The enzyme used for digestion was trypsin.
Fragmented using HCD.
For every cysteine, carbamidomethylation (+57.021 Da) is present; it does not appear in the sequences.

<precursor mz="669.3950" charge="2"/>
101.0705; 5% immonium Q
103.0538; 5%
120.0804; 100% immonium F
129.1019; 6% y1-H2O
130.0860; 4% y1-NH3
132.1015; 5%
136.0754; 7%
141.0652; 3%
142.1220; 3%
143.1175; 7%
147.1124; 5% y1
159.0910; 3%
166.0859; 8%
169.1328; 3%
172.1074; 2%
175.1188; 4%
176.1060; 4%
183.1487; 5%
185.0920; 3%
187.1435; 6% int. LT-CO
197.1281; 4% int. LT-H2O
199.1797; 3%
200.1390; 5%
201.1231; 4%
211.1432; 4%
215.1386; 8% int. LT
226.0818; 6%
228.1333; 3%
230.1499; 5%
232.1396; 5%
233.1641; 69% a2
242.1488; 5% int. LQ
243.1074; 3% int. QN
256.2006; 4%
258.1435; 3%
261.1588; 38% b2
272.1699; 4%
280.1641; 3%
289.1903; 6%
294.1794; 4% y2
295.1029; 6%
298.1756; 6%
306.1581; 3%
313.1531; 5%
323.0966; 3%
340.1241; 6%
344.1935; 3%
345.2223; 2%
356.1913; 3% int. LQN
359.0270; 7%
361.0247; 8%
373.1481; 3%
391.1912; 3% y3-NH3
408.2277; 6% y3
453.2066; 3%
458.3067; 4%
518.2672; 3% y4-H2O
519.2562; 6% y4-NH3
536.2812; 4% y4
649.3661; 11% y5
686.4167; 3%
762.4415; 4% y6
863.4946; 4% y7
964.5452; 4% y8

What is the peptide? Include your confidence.
LFLTTILQNFK - 99%

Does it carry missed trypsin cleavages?
Zero.

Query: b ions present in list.
b2.

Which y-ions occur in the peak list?
y1, y2, y3, y4, y5, y6, y7 and y8.

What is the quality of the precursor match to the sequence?
The calculated m/z equals 669.3950; accordingly, the error equals 0.0 ppm.